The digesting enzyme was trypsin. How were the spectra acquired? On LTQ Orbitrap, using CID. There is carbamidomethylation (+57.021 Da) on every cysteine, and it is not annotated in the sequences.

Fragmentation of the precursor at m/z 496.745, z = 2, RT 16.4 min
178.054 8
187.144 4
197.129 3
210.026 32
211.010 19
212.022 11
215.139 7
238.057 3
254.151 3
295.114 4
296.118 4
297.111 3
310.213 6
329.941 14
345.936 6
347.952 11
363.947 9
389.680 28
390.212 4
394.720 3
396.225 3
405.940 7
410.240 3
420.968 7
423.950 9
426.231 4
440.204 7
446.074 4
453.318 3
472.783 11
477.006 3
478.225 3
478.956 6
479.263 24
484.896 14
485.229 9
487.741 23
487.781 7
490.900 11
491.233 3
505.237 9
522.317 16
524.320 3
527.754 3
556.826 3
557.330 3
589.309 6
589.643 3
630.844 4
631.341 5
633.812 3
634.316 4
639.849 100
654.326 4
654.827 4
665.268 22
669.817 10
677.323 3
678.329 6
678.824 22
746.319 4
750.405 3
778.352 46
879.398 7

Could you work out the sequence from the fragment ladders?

The precursor sits at m/z 496.745 with charge 2+, so the neutral mass is 991.475 Da.

Here is the y series, read from the C-terminus and starting from water plus a proton (19.018):
y? 390.212: +371.194 = a gap, not read here
y? 505.237: +115.025 = D
y? 665.268: +160.031 = C(+57.02)
y? 778.352: +113.084 = L/I
y? 879.398: +101.046 = T
Subtracting the last y ion from MH+: 113.08 = L/I

Putting the steps together: LTLCD[371.194]. This is not a full sequence. Leu and Ile weigh the same, so both are written L.

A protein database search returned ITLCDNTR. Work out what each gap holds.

- NTR: calculated 371.192, observed 371.194
Calculated mass 991.476 Da; observed 991.475 Da.

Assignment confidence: 99%
Peaks accounted for: 187.144: a2, 197.129: b2-H2O, 215.139: b2, 310.213: b3-H2O, 389.680: y6²⁺, 390.212: y3, 440.204: y7²⁺, 487.741: precursor-H2O²⁺, 505.237: y4, 665.268: y5, 778.352: y6, 879.398: y7